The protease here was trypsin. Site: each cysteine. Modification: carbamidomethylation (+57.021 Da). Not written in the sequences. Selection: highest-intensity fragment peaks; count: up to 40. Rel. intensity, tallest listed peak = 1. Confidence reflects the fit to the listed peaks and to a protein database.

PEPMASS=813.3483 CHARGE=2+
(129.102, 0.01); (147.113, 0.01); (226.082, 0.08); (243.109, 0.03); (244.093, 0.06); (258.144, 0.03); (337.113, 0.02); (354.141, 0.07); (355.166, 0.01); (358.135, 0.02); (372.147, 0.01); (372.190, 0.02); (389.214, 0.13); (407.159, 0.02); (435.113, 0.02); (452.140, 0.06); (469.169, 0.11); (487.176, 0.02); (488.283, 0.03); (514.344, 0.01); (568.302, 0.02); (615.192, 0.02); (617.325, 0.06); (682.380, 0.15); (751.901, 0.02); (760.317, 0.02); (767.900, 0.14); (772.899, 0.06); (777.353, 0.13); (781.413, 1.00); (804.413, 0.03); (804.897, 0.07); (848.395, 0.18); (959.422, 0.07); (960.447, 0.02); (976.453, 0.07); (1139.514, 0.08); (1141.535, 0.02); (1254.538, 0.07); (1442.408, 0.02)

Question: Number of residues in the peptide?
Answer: 13 amino acid residues.

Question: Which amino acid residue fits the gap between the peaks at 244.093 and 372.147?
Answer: The residue matching the gap of 128.054 is glutamine (Q), residue mass 128.059.

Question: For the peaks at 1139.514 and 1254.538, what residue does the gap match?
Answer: With a residue mass of 115.027, aspartate (D) matches the gap of 115.024.

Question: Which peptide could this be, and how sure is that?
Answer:
- ENQDYQACEVNQK: 0.99

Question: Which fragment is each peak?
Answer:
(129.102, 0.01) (y1-H2O); (147.113, 0.01) (y1); (226.082, 0.08) (b2-H2O); (243.109, 0.03) (int NQ); (244.093, 0.06) (b2); (258.144, 0.03) (y2-NH3); (337.113, 0.02) (none); (354.141, 0.07) (b3-H2O); (355.166, 0.01) (none); (358.135, 0.02) (int NQD); (372.147, 0.01) (b3); (372.190, 0.02) (y3-NH3); (389.214, 0.13) (y3); (407.159, 0.02) (int QDY); (435.113, 0.02) (none); (452.140, 0.06) (none); (469.169, 0.11) (b4-H2O); (487.176, 0.02) (b4); (488.283, 0.03) (y4); (514.344, 0.01) (none); (568.302, 0.02) (none); (615.192, 0.02) (none); (617.325, 0.06) (y5); (682.380, 0.15) (none); (751.901, 0.02) (none); (760.317, 0.02) (none); (767.900, 0.14) (none); (772.899, 0.06) (none); (777.353, 0.13) (y6); (781.413, 1.00) (none); (804.413, 0.03) (none); (804.897, 0.07) (none); (848.395, 0.18) (y7); (959.422, 0.07) (y8-NH3); (960.447, 0.02) (none); (976.453, 0.07) (y8); (1139.514, 0.08) (y9); (1141.535, 0.02) (none); (1254.538, 0.07) (y10); (1442.408, 0.02) (none)

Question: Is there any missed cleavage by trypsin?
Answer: Missed cleavages: none.